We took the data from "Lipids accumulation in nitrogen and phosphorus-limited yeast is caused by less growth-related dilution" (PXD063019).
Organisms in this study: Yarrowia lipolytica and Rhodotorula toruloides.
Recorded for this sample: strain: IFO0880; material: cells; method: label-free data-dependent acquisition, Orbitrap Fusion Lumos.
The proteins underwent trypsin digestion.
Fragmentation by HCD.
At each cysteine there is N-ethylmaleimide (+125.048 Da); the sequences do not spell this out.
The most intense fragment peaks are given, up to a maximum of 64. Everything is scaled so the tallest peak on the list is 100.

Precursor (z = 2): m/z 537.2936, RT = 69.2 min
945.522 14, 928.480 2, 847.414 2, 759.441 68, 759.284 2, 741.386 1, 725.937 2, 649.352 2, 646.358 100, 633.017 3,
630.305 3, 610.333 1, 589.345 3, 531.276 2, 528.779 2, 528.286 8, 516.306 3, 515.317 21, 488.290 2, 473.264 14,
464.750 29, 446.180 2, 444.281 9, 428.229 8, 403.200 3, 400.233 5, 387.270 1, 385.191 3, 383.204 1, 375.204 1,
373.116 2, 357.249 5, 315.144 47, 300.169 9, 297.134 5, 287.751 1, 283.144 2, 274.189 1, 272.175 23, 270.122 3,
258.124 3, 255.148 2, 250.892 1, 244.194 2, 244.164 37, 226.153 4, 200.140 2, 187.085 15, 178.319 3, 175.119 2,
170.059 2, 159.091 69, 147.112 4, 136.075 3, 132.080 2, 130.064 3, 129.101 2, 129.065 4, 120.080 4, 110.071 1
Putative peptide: GAWIMASLPK (0.99)
Mods: none; Calculated monoisotopic mass: 1072.5739 Da; Share of listed intensity explained: 86%; Backbone bonds with an ion: 8 of 9; Neutral mass: 1072.573 Da; Cleavage: one end was not made by the enzyme
What each peak is: 147.112 (y1); 244.164 (y2); 357.249 (y3); 444.281 (y4); 515.317 (y5); 646.358 (y6); 759.441 (y7); 945.522 (y8); 473.264 (y8 2+); 129.065 (b2); 315.144 (b3); 428.229 (b4); 630.305 (b6); 129.101 (y1-H2O); 226.153 (y2-H2O); 464.750 (y8-NH3 2+); 297.134 (b3-H2O); 400.233 (a4); 528.286 (precursor-H2O 2+); 528.779 (precursor-NH3 2+); 258.124 (int. AW); 272.175 (int. WI-CO); 300.169 (int. WI); 403.200 (int. IMAS); 159.091 (imm W)